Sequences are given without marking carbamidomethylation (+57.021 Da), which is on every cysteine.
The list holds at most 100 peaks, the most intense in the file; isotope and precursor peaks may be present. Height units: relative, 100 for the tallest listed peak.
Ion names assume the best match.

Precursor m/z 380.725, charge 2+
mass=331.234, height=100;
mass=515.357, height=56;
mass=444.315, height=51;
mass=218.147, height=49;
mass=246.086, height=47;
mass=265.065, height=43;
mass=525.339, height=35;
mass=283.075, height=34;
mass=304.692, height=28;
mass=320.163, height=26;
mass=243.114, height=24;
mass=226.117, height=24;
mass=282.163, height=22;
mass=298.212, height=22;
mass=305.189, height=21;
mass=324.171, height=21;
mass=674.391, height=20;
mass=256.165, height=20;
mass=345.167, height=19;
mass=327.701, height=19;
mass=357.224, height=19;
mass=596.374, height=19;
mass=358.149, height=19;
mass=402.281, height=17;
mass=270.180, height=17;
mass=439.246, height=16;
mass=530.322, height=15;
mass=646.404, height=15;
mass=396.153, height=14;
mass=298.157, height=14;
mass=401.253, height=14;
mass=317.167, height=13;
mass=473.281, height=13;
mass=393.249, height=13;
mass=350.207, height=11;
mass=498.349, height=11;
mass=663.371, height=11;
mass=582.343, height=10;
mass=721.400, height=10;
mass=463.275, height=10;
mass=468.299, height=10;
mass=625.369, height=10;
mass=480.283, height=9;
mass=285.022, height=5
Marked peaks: y2 (218.147); y3 (331.234); y4 (444.315); y5 (515.357); y6 (646.404); b2 (246.086); internal ALI (298.212)
Possible peptides:
  NMALIAK: 99%
Chemical formula: C33H61N9O9S
Explained intensity: 34%
Cleavages seen: 5 of 6
Precursor neutral mass: 759.435 Da
Stretches of unproven order: A6-K7

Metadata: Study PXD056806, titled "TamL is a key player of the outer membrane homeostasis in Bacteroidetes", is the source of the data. Species of origin: Flavobacterium johnsoniae. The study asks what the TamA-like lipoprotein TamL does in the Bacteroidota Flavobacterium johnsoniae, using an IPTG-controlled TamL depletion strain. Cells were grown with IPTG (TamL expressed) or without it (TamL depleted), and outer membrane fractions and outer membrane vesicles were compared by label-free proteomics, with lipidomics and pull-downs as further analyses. Sample conditions: medium: CYE medium. enzyme=trypsin. Acquisition was done on timsTOF Pro.